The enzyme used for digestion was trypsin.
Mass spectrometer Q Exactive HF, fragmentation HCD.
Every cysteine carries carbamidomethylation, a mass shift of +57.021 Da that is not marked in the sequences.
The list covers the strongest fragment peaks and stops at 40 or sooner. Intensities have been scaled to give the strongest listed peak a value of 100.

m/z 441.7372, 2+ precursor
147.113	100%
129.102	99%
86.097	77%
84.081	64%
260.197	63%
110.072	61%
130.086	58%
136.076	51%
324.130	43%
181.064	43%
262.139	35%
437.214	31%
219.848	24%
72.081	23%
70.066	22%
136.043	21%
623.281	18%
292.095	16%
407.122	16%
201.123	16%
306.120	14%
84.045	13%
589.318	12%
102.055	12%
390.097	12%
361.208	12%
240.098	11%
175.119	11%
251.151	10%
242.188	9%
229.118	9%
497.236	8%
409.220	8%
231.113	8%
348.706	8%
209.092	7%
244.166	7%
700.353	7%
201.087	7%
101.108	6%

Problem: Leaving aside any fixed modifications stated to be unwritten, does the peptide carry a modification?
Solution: No.

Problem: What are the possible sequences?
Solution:
* ADHLADIK [99%]

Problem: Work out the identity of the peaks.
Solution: immonium K-NH3 at 84.081 | immonium L/I at 86.097 | immonium K at 101.108 | immonium H at 110.072 | y1-H2O at 129.102 | y1-NH3 at 130.086 | y1 at 147.113 | int. DI-CO at 201.123 | int. DI at 229.118 | y2-H2O at 242.188 | int. HL at 251.151 | y2 at 260.197 | b3-H2O at 306.120 | b3 at 324.130 | y6++ at 348.706 | a4 at 409.220 | b4 at 437.214 | b6 at 623.281

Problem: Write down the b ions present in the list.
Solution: b3, b4 and b6.

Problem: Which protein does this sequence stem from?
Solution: NAD-dependent protein deacylase Sirt4 (Sirt4, Q8IRR5), residues 283 to 290.